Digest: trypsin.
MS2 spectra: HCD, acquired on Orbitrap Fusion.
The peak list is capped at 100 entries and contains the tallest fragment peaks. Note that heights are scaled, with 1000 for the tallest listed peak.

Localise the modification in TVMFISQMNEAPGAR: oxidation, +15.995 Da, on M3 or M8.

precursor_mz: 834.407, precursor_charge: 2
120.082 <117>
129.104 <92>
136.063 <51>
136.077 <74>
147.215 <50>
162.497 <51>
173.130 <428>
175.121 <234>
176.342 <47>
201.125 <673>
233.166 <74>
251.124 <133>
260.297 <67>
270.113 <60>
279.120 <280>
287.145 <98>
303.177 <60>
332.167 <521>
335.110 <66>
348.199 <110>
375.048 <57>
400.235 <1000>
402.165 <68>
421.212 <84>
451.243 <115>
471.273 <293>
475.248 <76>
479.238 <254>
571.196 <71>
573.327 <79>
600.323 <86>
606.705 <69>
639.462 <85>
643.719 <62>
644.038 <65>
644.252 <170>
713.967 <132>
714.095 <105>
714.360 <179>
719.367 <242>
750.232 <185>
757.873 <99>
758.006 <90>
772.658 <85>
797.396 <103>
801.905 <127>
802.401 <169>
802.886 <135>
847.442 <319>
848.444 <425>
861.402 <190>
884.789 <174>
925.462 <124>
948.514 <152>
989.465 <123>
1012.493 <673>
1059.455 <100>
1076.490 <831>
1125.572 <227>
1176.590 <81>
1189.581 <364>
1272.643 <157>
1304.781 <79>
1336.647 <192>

Site assignment: M8 (TVMFISQM[+15.9949]NEAPGAR). What is seen for b3 at 332.167, y10 at 1076.490 and y11 at 1189.581 fits M8 and does not fit M3.

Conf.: 99%
Fragment assignments: 120.082 -> imm(F) | 173.130 -> a2 | 175.121 -> y1 | 201.125 -> b2 | 251.124 -> int(MF-CO) | 279.120 -> int(MF) | 332.167 -> b3 | 400.235 -> y4 | 451.243 -> a4 | 471.273 -> y5 | 479.238 -> b4 | 600.323 -> y6 | 714.360 -> y7 | 797.396 -> y8-CH4SO | 861.402 -> y8 | 925.462 -> y9-CH4SO | 989.465 -> y9 | 1012.493 -> y10-CH4SO | 1059.455 -> y10-NH3 | 1076.490 -> y10 | 1125.572 -> y11-CH4SO | 1189.581 -> y11 | 1272.643 -> y12-CH4SO | 1336.647 -> y12